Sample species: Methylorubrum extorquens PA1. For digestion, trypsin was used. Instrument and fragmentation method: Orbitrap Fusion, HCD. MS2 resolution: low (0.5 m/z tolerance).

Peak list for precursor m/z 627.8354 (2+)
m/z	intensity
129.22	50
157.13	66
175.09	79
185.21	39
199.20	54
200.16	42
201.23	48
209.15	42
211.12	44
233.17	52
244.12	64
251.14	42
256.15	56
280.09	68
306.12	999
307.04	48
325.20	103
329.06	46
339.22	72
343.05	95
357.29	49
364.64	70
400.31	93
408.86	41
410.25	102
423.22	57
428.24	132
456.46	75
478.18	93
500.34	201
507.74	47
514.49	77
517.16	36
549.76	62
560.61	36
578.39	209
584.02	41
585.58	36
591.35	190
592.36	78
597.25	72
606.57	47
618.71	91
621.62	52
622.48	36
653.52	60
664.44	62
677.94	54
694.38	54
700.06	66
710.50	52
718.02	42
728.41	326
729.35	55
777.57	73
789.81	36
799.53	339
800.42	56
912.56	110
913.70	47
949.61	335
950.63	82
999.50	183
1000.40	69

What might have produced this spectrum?
VGVSIAHLGDMR
ID confidence: 99%

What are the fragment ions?
175.09 (y1); 306.12 (y2); 478.18 (y4); 591.35 (y5); 728.41 (y6); 799.53 (y7); 400.31 (y7++); 912.56 (y8); 999.50 (y9); 500.34 (y9++); 578.39 (y11++); 256.15 (b3); 343.05 (b4); 456.46 (b5); 664.44 (b7); 777.57 (b8); 949.61 (b10); 710.50 (y6-H2O); 325.20 (b4-H2O); 129.22 (a2); 428.24 (a5); 618.71 (precursor-H2O++); 592.36 (y5 iso1); 729.35 (y6 iso1); 800.42 (y7 iso1); 913.70 (y8 iso1); 950.63 (b10 iso1); 1000.40 (y9 iso1)

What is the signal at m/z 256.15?
The peak at m/z 256.15 is the ion b3, which here means the first 3 residues (VGV), charge 1+.